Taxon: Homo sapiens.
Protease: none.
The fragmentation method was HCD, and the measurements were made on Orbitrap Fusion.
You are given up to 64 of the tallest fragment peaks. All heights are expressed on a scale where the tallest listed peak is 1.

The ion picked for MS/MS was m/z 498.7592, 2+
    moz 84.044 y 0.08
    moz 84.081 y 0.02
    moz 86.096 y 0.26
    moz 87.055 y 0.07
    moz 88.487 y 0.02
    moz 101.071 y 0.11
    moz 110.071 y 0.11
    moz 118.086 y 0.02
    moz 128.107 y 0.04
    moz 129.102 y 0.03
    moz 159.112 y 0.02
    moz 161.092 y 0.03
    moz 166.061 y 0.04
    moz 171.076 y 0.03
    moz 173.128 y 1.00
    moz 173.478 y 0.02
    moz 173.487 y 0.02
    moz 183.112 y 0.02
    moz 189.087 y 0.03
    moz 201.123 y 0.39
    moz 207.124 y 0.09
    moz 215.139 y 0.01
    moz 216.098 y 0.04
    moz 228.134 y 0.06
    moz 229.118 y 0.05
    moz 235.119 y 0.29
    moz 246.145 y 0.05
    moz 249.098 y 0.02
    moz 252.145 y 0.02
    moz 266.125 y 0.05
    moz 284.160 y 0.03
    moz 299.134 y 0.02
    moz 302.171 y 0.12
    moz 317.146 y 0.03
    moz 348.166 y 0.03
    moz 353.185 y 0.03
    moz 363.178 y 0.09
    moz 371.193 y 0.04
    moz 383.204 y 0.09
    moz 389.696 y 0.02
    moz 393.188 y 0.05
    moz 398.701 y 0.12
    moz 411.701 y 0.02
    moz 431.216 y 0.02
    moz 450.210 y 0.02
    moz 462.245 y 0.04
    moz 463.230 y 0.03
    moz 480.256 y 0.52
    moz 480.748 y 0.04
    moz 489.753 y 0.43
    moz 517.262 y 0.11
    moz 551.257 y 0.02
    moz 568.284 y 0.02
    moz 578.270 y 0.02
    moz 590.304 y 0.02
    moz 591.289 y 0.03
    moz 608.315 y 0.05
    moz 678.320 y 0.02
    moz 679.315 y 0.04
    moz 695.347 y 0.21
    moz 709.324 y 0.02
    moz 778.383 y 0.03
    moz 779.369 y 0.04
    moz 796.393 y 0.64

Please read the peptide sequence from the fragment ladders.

In neutral form, the 2+ precursor at m/z 498.7592 has a mass of 995.504 Da.

y series, C-terminal end first, starting from the mass of water plus a proton (19.018):
y1 118.086: +99.068 = V
y2 246.145: +128.059 = Q
y3 383.204: +137.059 = H
y4 480.256: +97.052 = P
y5 608.315: +128.059 = Q
y6 695.347: +87.032 = S
y7 796.393: +101.046 = T
Step from the final y ion to the whole peptide (MH+): 200.12 = possibly L/I + S, or T + V

b series | from N-terminus | start H+ (1.007):
b2 201.123: +200.116 = possibly L/I + S, or T + V
b3 302.171: +101.048 = T
b5 517.262: +215.091 = possibly N + T, or Q + S

Partial sequence: <gap 200.116>TSQPHQV.

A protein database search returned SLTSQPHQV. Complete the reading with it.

200.116 = SL (calculated 200.116)
Whole peptide: calculated 995.504 Da, measured 995.504.

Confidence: 0.99
Marked peaks:
  118.086 y1 +V
  246.145 y2 +Q
  383.204 y3 +H
  480.256 y4 +P
  608.315 y5 +Q
  695.347 y6 +S
  796.393 y7 +T
  398.701 y7++
  201.123 b2 +SL
  302.171 b3 +T
  517.262 b5 +SQ
  228.134 y2-H2O
  229.118 y2-NH3
  462.245 y4-H2O
  463.230 y4-NH3
  591.289 y5-NH3
  678.320 y6-NH3
  778.383 y7-H2O
  779.369 y7-NH3
  389.696 y7-H2O++
  183.112 b2-H2O
  284.160 b3-H2O
  371.193 b4-H2O
  431.216 b8-H2O++
  173.128 a2
  489.753 precursor-H2O++
  161.092 int TS-CO
  171.076 int TS-H2O
  189.087 int TS
  207.124 int PH-CO
  215.139 int LT
  216.098 int SQ
  235.119 int PH
  266.125 int HQ
  299.134 int TSQ-H2O
  317.146 int TSQ
  363.178 int QPH
  450.210 int SQPH
  84.044 imm Q-NH3
  86.096 imm L/I
  101.071 imm Q
  110.071 imm H